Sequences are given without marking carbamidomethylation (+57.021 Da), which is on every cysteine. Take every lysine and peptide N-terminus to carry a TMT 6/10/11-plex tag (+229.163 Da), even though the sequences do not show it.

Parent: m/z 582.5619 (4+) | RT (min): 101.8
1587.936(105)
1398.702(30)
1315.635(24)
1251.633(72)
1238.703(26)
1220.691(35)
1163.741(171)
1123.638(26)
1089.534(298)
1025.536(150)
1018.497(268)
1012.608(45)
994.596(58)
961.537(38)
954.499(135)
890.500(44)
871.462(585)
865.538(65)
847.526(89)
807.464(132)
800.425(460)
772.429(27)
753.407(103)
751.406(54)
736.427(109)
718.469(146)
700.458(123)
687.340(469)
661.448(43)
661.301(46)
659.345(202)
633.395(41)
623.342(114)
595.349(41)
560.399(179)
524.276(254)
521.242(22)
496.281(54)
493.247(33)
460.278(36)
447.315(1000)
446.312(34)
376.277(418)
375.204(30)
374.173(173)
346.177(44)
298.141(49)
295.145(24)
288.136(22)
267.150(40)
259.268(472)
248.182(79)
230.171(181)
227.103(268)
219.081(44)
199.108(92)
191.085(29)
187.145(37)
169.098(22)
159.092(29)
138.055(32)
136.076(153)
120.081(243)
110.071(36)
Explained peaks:
ion	m/z
y2+	447.315
b5+	871.462
b3+	687.340
b4+	800.425
y1+	376.277
b7+	1089.534
b6+	1018.497
int(PE)	227.103
b2+	524.276
immonium F	120.081
a3+	659.345
cleaved tag	230.171
y3+	560.399
int(PEF)	374.173
immonium Y	136.076
b7-CH4SO+	1025.536
y5+	718.469
b6-CH4SO+	954.499
b5-CH4SO+	807.464
y5-H2O+	700.458
b3-CH4SO+	623.342
b4-CH4SO+	736.427
int(PE-CO)	199.108
y6-H2O+	847.526
b9-CH4SO+	1251.633
y6+	865.538
y7-H2O+	994.596
a2+	496.281
int(APE)	298.141
y7+	1012.608
int(AM[+15.9949])	219.081
y4+	661.448
int(FF-CO)	267.150
b2-CH4SO+	460.278
y9-H2O+	1220.691
b10-CH4SO+	1398.702
int(AM[+15.9949]-CO)	191.085
a4+	772.429
y9+	1238.703
y8-H2O+	1123.638
b9+	1315.635
int(FF)	295.145
int(AP)	169.098
int(PEFF)	521.242
Interpretation: M[+15.9949]FYLAM[+15.9949]APEFFGTIAK (high)
PTMs: oxidation on M1 and oxidation on M6
Calculated monoisotopic mass: 2326.2147 Da
Precursor error: +1.6 ppm
Matched intensity: 82%
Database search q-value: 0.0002
Source protein: Glucose-6-phosphate 1-dehydrogenase (zwf, P54547)
Residues: 114-129
Neutral mass: 2326.218 Da
Order not shown by the fragments: M1-F2, P8-E9

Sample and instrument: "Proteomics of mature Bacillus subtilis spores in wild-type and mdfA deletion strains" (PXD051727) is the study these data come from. Species of origin: Bacillus subtilis PY79. Cleaved with trypsin. MS instrument: Orbitrap Fusion.